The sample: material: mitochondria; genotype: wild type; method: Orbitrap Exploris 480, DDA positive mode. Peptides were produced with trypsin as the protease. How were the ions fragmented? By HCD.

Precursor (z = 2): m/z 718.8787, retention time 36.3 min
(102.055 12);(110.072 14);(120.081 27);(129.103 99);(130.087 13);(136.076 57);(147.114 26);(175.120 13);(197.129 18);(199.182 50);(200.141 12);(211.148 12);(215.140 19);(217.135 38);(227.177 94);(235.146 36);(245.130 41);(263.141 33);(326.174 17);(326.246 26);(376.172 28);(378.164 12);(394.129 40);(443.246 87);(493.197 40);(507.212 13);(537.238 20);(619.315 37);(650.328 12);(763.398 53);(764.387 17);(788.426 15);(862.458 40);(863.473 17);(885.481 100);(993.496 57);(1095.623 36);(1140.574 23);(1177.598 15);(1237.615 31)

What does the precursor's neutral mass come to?
The m/z less the proton mass (1.00728), all multiplied by 2, is 1435.743 Da.

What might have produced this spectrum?
KAPFMVSTIDAEK - almost certain

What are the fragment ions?
102.055 = Imm-E, 120.081 = Imm-F, 129.103 = y1-H2O, 130.087 = y1-NH3, 147.114 = y1, 200.141 = b2, 376.172 = int(PFM), 619.315 = y11^2, 763.398 = y7, 862.458 = b8, 993.496 = y9, 1140.574 = y10, 1237.615 = y11

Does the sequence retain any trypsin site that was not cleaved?
1, namely after K1.

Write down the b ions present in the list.
b2 and b8.

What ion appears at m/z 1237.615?
It is y11 at m/z 1237.615: the last 11 residues (PFMVSTIDAEK), charge 1+.

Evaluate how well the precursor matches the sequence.
The calculated m/z comes out at 718.8763, for an error of +3.3 ppm.